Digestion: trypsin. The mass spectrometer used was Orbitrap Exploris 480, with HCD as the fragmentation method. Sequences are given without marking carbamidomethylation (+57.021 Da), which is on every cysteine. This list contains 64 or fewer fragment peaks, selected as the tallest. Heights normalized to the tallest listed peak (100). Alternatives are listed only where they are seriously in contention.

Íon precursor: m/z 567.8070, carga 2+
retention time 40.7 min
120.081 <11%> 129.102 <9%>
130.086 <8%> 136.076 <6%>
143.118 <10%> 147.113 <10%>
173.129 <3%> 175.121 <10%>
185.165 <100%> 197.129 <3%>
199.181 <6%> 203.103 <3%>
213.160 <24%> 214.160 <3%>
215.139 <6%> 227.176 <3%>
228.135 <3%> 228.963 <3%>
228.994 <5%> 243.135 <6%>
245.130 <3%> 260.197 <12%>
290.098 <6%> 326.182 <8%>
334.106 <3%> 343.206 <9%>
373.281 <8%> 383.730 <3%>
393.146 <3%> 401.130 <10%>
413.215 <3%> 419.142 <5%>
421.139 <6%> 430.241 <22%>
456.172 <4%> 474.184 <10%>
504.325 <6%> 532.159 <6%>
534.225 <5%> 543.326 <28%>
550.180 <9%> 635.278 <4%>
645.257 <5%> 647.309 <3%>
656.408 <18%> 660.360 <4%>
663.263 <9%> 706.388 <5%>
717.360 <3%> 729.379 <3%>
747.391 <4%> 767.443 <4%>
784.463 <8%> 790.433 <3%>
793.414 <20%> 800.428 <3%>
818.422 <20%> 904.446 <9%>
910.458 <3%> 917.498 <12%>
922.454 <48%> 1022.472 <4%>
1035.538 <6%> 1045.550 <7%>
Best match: VIESSDMILK
ID confidence: secure
Modifications: none
Mass error: -0.7 ppm
Bonds covered: 8 of 9
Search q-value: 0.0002
Neutral mass: 1133.599 Da
Order taken from the database: S5-D6
What each peak is:
120.081 <11%>(unassigned) 129.102 <9%>(y1-H2O)
130.086 <8%>(y1-NH3) 136.076 <6%>(unassigned)
143.118 <10%>(unassigned) 147.113 <10%>(y1)
173.129 <3%>(unassigned) 175.121 <10%>(unassigned)
185.165 <100%>(a2) 197.129 <3%>(unassigned)
199.181 <6%>(int IL-CO) 203.103 <3%>(unassigned)
213.160 <24%>(b2) 214.160 <3%>(unassigned)
215.139 <6%>(int IE-CO) 227.176 <3%>(int IL)
228.135 <3%>(unassigned) 228.963 <3%>(unassigned)
228.994 <5%>(unassigned) 243.135 <6%>(int IE)
245.130 <3%>(int MI) 260.197 <12%>(y2)
290.098 <6%>(int SSD) 326.182 <8%>(unassigned)
334.106 <3%>(int SDM) 343.206 <9%>(unassigned)
373.281 <8%>(y3) 383.730 <3%>(unassigned)
393.146 <3%>(unassigned) 401.130 <10%>(unassigned)
413.215 <3%>(unassigned) 419.142 <5%>(int ESSD)
421.139 <6%>(int SSDM) 430.241 <22%>(unassigned)
456.172 <4%>(unassigned) 474.184 <10%>(unassigned)
504.325 <6%>(y4) 532.159 <6%>(unassigned)
534.225 <5%>(unassigned) 543.326 <28%>(unassigned)
550.180 <9%>(unassigned) 635.278 <4%>(unassigned)
645.257 <5%>(unassigned) 647.309 <3%>(unassigned)
656.408 <18%>(unassigned) 660.360 <4%>(unassigned)
663.263 <9%>(unassigned) 706.388 <5%>(y6)
717.360 <3%>(unassigned) 729.379 <3%>(unassigned)
747.391 <4%>(unassigned) 767.443 <4%>(unassigned)
784.463 <8%>(unassigned) 790.433 <3%>(unassigned)
793.414 <20%>(y7) 800.428 <3%>(unassigned)
818.422 <20%>(unassigned) 904.446 <9%>(y8-H2O)
910.458 <3%>(unassigned) 917.498 <12%>(unassigned)
922.454 <48%>(y8) 1022.472 <4%>(unassigned)
1035.538 <6%>(y9) 1045.550 <7%>(unassigned)